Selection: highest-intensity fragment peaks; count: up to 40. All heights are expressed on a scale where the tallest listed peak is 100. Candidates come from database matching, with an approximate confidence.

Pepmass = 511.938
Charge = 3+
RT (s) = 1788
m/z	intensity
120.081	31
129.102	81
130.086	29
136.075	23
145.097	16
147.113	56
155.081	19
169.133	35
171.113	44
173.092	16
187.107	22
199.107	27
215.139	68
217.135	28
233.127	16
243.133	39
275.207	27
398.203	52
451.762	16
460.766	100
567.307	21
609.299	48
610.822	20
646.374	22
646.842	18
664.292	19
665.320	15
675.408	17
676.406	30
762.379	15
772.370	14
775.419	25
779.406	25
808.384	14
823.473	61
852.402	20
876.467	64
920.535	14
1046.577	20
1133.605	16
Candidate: IEASSGLTEEEIKK (prob. 99%)
Mods: none
Monoisotopic mass: 1532.7934 Da
Explained intensity: 39%
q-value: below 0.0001
Precursor neutral mass: 1532.792 Da
Residues the ladder does not order: I1-E2, G6-L7, E10-I12
Fragment ions: y1 (147.11), y2 (275.21), y5 (646.37), y6 (775.42), y7 (876.47), y9 (1046.58), y10 (1133.61), y10²⁺ (567.31), y11²⁺ (610.82), b2 (243.13), y1-H2O (129.10), y1-NH3 (130.09), a2 (215.14)

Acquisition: The sample material stems from Maribacter sp. MAR_2009_72. Conditions of this sample: strain: MAR_2009_72 (DSM 29384); material: cells; medium: HaHa_100V with 0.3 g/L casamino acids; treatment: galactose; dose: 2 g/L; time: harvest at OD600 0.25. The proteins were cleaved with trypsin. The fragmentation method was HCD, and the measurements were made on Q Exactive HF.